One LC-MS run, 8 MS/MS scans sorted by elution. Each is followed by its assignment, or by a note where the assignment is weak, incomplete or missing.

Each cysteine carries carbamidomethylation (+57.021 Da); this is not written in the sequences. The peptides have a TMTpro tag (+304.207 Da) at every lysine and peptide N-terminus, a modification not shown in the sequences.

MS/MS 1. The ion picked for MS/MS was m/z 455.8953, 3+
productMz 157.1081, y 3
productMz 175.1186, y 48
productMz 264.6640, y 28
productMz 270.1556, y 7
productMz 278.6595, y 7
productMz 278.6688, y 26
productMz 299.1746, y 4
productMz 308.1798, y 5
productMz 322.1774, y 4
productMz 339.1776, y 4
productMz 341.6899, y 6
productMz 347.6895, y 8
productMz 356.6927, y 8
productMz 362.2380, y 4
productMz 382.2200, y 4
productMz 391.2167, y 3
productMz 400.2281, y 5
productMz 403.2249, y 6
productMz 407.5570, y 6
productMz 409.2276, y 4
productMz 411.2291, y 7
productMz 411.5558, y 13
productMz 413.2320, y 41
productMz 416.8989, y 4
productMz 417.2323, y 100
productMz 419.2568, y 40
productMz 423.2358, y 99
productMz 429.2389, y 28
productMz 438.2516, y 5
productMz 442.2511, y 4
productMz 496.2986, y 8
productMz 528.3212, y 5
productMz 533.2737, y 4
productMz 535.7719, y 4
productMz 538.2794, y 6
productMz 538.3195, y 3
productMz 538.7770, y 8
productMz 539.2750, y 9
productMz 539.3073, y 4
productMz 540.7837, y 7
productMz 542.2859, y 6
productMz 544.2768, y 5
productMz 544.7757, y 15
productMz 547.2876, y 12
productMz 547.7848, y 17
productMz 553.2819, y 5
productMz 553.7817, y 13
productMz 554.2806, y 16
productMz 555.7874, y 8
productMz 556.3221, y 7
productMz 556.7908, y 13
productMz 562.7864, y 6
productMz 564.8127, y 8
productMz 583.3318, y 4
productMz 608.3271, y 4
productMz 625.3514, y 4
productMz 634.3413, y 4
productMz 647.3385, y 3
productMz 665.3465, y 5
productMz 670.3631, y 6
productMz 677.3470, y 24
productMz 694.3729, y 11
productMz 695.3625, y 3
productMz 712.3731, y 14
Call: GGHSS(ph)PQRR, probability 0.95
Elemental formula: C46[13C]7H90N19[15N]2O19P
Bonds covered: 6 of 8
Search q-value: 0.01
Fragment matches: 175.1186 = y1 +R, 278.6688 = y4++ +PQR, 362.2380 = b1 +G, 419.2568 = b2 +G, 278.6595 = b3++ +H, 322.1774 = b4++ +S, 157.1081 = y1-H2O, 442.2511 = y3-NH3, 538.3195 = y4-H2O, 539.3073 = y4-NH3, 270.1556 = y4-NH3++, 625.3514 = y5-H3PO4, 712.3731 = b5-H3PO4, 528.3212 = a3, 423.2358 = precursor-H3PO4+++, 382.2200 = internal PQR

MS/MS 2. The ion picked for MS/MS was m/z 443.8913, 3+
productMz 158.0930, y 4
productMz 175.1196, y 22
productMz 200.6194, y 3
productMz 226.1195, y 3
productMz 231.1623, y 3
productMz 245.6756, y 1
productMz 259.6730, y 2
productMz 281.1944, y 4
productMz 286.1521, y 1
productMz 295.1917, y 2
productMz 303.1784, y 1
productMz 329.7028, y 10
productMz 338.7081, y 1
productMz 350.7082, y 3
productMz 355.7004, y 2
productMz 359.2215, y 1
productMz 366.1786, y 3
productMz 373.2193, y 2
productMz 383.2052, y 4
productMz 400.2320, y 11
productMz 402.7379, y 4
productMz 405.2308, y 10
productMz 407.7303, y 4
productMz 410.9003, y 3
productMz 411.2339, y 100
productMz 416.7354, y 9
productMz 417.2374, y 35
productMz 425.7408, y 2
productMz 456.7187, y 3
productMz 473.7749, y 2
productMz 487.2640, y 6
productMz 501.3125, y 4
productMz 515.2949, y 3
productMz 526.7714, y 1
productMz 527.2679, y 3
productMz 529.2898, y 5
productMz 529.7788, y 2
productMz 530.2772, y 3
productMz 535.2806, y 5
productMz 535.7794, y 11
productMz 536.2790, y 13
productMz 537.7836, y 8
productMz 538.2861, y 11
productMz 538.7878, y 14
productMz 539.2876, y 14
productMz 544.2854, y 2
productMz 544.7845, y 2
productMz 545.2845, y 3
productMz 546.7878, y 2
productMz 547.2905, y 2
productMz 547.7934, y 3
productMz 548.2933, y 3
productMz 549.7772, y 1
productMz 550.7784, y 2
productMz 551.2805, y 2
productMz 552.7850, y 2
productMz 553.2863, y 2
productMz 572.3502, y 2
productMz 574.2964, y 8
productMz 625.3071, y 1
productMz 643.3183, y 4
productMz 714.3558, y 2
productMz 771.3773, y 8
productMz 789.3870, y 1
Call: RGAS(ph)SSPQR, probability 0.95
Elemental formula: C44[13C]7H90N17[15N]2O20P
Bonds covered: 8 of 8
Fragment matches: 175.1196 = y1 +R, 303.1784 = y2 +Q, 400.2320 = y3 +P, 200.6194 = y3++, 487.2640 = y4 +S, 574.2964 = y5 +S, 231.1623 = b1++ +R, 259.6730 = b2++ +G, 295.1917 = b3++ +A, 158.0930 = y1-NH3, 286.1521 = y2-NH3, 383.2052 = y3-NH3, 643.3183 = y6-H3PO4, 714.3558 = y7-H3PO4, 771.3773 = y8-H3PO4, 501.3125 = b2-NH3, 572.3502 = b3-NH3, 329.7028 = b4-H3PO4++, 373.2193 = b5-H3PO4++, 416.7354 = b6-H3PO4++, 456.7187 = b6-H2O++, 529.2898 = b8-H3PO4++, 411.2339 = precursor-H3PO4+++, 226.1195 = internal PQ

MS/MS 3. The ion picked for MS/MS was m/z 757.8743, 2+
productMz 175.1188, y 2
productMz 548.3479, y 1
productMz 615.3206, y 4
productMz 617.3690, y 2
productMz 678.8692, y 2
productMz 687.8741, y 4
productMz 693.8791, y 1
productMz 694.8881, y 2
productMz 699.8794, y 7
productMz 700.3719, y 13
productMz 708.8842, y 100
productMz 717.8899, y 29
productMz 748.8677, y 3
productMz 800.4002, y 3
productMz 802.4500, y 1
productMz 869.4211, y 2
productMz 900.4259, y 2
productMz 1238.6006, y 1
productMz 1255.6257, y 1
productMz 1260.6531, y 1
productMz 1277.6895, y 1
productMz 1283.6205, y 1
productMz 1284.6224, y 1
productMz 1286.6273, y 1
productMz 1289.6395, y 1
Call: SRS(ph)ANPAGAGSR, probability 0.90
Elemental formula: C51[13C]7H101N20[15N]2O23P
Bonds covered: 4 of 11
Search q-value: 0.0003
Fragment matches: 175.1188 = y1 +R, 615.3206 = y7, 800.4002 = y9 +AN, 548.3479 = b2 +SR, 900.4259 = b5 +S(ph)AN, 869.4211 = y10-H3PO4, 617.3690 = b3-H3PO4, 802.4500 = b5-H3PO4, 708.8842 = precursor-H3PO4++, 748.8677 = precursor-H2O++

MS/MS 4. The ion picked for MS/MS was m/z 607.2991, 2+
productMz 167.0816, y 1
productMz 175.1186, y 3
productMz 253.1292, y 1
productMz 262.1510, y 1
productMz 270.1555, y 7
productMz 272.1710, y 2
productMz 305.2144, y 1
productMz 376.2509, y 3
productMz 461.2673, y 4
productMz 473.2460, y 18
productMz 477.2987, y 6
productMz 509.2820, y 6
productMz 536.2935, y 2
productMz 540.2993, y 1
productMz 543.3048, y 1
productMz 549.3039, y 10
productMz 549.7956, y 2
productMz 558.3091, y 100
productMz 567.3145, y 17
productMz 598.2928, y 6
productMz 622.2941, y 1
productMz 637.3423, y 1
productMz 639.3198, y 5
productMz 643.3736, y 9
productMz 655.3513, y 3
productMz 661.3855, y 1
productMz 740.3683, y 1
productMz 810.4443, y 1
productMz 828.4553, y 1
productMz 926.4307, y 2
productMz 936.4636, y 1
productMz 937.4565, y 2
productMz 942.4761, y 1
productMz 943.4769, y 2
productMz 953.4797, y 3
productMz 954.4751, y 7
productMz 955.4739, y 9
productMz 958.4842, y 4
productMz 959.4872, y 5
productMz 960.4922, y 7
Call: ATPS(ph)PNSR, probability 0.98
Elemental formula: C41[13C]7H82N13[15N]2O19P
Bonds covered: 5 of 7
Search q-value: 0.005
Fragment matches: 175.1186 = y1 +R, 262.1510 = y2 +S, 473.2460 = y4 +PN, 376.2509 = b1 +A, 477.2987 = b2 +T, 639.3198 = y6-H3PO4, 740.3683 = y7-H3PO4, 643.3736 = b4-H3PO4, 558.3091 = precursor-H3PO4++, 598.2928 = precursor-H2O++, 305.2144 = tag ion

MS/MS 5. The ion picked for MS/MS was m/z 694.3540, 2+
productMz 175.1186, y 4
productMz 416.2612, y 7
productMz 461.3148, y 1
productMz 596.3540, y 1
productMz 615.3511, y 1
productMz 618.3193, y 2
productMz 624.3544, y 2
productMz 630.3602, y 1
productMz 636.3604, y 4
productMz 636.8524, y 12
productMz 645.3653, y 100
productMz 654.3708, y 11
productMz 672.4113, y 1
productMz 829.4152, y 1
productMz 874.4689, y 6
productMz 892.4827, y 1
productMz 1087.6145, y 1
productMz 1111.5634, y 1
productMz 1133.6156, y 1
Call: RAAS(ph)SDQLR, probability 0.95
Elemental formula: C47[13C]7H96N17[15N]2O21P
Bonds covered: 4 of 8
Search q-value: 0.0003
Fragment matches: 175.1186 = y1 +R, 416.2612 = y3 +QL, 618.3193 = y5 +SD, 461.3148 = b1 +R, 829.4152 = y8-H3PO4, 672.4113 = b4-H3PO4, 874.4689 = b6-H3PO4, 645.3653 = precursor-H3PO4++

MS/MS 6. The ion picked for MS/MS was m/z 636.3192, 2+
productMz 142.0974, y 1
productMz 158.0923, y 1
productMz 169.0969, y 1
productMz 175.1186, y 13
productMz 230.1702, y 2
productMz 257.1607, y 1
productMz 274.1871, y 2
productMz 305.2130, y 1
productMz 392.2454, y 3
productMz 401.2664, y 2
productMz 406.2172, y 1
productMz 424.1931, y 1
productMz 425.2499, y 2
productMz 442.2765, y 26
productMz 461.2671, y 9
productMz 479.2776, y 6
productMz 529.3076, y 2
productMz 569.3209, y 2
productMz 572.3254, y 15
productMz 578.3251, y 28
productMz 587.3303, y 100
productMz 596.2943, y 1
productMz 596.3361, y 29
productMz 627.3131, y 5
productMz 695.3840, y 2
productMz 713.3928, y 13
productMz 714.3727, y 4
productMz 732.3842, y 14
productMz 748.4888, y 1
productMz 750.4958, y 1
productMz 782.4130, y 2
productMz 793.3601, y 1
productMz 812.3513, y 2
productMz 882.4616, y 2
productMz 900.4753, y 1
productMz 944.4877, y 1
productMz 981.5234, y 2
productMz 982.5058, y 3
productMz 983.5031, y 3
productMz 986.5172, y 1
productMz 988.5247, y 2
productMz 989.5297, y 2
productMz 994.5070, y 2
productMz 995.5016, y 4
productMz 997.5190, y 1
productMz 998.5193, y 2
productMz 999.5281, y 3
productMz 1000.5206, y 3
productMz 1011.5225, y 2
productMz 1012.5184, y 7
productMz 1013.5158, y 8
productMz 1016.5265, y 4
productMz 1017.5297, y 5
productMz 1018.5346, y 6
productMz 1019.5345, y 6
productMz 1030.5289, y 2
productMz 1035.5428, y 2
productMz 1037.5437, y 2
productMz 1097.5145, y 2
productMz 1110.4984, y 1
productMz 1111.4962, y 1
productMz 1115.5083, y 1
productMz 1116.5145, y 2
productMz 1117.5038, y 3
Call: SS(ph)PSSPAVR, probability 0.40 / SSPS(ph)SPAVR, probability 0.30 / SSPSS(ph)PAVR, probability 0.25
The doubt is over which residue is modified.
Fragment matches for the first candidate: 175.1186 = y1 +R, 274.1871 = y2 +V, 442.2765 = y4 +PA, 529.3076 = y5 +S, 713.3928 = y7 +PS, 392.2454 = b1 +S, 1097.5145 = b8, 158.0923 = y1-NH3, 257.1607 = y2-NH3, 425.2499 = y4-NH3, 695.3840 = y7-H2O, 782.4130 = y8-H3PO4, 461.2671 = b2-H3PO4, 732.3842 = b5-H3PO4, 812.3513 = b5-H2O, 900.4753 = b7-H3PO4, 587.3303 = precursor-H3PO4++, 627.3131 = precursor-H2O++, 169.0969 = internal PA, 305.2130 = tag ion

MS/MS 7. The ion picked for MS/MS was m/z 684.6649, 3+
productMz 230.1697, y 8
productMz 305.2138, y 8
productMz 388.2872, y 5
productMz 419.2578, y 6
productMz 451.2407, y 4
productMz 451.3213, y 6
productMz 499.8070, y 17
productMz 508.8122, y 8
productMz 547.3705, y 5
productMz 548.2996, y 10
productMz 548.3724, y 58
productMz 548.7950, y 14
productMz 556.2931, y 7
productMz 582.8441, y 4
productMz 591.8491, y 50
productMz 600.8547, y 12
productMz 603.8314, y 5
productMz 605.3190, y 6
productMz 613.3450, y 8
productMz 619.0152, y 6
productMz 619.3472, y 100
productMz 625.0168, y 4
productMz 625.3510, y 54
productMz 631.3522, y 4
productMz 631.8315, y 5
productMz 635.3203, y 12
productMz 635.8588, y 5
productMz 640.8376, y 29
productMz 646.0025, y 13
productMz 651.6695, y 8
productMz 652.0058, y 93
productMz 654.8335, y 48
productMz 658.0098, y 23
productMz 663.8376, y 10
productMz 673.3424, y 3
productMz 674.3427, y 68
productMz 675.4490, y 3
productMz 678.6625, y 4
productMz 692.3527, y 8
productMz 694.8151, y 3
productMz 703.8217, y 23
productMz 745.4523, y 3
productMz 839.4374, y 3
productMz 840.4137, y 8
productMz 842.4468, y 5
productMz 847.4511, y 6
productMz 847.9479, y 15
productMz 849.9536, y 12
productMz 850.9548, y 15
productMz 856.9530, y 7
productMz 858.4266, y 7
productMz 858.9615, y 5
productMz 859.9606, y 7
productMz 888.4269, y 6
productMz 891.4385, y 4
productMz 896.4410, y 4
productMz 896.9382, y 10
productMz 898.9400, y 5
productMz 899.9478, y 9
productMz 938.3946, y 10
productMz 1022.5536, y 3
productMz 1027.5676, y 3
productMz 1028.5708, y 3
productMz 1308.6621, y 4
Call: NEGS(ph)PSPRQS(ph)PK, probability 0.85 / NEGSPS(ph)PRQS(ph)PK, probability 0.10
The doubt is over which residue is modified.
Elemental formula: C68[13C]14H138N20[15N]4O32P2
Bonds covered: 7 of 11
Fragment matches for the first candidate: 451.3213 = y1 +K, 548.3724 = y2 +P, 548.7950 = y6++, 640.8376 = y8++ +PS, 419.2578 = b1 +N, 548.2996 = b2 +E, 605.3190 = b3 +G, 745.4523 = y4-H3PO4, 499.8070 = y6-H3PO4++, 591.8491 = y8-H3PO4++, 631.8315 = y8-H2O++, 674.3427 = b4-H3PO4, 858.4266 = b6-H3PO4, 938.3946 = b6-H2O, 556.2931 = b8-H3PO4++, 703.8217 = b10-H3PO4++, 652.0058 = precursor-H3PO4+++, 678.6625 = precursor-H2O+++, 305.2138 = tag ion

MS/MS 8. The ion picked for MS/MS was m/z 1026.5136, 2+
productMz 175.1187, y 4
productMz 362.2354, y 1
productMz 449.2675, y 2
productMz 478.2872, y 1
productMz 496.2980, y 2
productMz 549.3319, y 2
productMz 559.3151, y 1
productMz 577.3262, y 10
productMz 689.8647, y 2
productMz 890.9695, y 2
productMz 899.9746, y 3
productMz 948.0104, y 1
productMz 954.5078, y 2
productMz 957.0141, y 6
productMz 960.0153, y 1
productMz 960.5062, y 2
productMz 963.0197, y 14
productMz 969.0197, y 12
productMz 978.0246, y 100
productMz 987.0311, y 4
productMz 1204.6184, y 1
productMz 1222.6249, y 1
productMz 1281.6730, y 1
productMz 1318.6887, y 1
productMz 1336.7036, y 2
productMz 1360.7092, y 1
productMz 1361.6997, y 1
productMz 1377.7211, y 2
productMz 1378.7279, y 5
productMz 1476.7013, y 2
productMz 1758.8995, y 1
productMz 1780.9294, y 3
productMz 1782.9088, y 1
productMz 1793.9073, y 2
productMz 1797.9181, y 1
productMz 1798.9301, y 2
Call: GSQPPPAAESQSS(ph)LRR, probability 0.35 / GSQPPPAAESQS(ph)SLRR, probability 0.30 / GSQPPPAAES(ph)QSSLRR, probability 0.25
The doubt is over which residue is modified.
Fragment matches for the first candidate: 175.1187 = y1 +R, 362.2354 = b1 +G, 449.2675 = b2 +S, 577.3262 = b3 +Q, 1377.7211 = y13-H3PO4, 559.3151 = b3-H2O, 1336.7036 = b11-H2O, 549.3319 = a3

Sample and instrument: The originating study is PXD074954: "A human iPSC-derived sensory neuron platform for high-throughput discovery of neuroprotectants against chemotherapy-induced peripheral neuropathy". Species of origin: Homo sapiens. Conditions of this sample: run type: fraction series; extract: Fe-NTA phosphopeptide enrichment; fraction: 9. Proteins were subjected to digestion with trypsin. Setup: Orbitrap Ascend, HCD.